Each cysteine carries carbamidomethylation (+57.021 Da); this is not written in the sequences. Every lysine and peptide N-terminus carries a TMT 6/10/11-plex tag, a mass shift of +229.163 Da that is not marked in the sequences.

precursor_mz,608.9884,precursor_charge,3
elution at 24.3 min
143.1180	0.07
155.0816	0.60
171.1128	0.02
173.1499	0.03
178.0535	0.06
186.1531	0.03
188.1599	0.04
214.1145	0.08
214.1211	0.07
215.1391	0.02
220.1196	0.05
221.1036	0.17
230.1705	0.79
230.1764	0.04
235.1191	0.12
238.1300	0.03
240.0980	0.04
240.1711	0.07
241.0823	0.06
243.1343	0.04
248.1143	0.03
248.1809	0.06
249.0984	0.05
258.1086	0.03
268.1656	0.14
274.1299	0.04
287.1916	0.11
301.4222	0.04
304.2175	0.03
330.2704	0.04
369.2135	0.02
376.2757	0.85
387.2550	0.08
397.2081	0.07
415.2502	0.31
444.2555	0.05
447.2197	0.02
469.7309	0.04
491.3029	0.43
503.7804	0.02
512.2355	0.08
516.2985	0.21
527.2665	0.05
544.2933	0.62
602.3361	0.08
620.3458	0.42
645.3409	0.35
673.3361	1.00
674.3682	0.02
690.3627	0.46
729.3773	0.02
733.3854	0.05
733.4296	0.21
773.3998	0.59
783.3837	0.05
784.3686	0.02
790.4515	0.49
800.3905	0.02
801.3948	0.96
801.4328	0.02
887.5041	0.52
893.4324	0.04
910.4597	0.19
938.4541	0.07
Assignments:
* 143.1180 = internal GL-CO
* 155.0816 = internal PG
* 171.1128 = internal GL
* 215.1391 = internal LE-CO
* 230.1705 = whole tag
* 235.1191 = internal HP
* 240.0980 = internal QE-H2O
* 243.1343 = internal LE
* 258.1086 = internal QE
* 268.1656 = internal PGL
* 287.1916 = b(1)
* 376.2757 = y(1)
* 387.2550 = a(2)
* 397.2081 = internal PGLE
* 415.2502 = b(2)
* 444.2555 = y(6)++
* 469.7309 = b(6)++
* 491.3029 = y(2)
* 503.7804 = y(7)-H2O++
* 512.2355 = internal PGLED
* 516.2985 = a(3)
* 527.2665 = b(3)-NH3
* 544.2933 = b(3)
* 602.3361 = y(3)-H2O
* 620.3458 = y(3)
* 645.3409 = a(4)
* 673.3361 = b(4)
* 733.4296 = y(4)
* 773.3998 = a(5)
* 783.3837 = b(5)-H2O
* 784.3686 = b(5)-NH3
* 790.4515 = y(5)
* 801.3948 = b(5)
* 887.5041 = y(6)
* 910.4597 = a(6)
* 938.4541 = b(6)
Ranked matches: {"GQEEQHPGLEDK": "almost certain, 99%"}
Modified residues: only the fixed ones; Elemental formula: C72[13C]8H127N19[15N]2O27; Precursor mass error: +0.8 ppm; Intensity explained: 85%; From protein: Reticulon-1 (Rtn1, Q8K0T0); Protein positions: 207-218; Protein's organism: Mus musculus; Residues the ladder does not order: none

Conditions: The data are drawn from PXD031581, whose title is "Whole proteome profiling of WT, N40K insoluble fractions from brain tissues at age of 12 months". Biological source: Mus musculus. Recorded for this sample: run type: fraction series; material: hippocampus; time: 12 months of age; extract: RIPA-insoluble fraction (8 M urea, 2% SDS); tmt mix: wild type and N40K transgenic; fraction: 15. Digestion protease: trypsin. Run on Q Exactive HF, fragmented with HCD.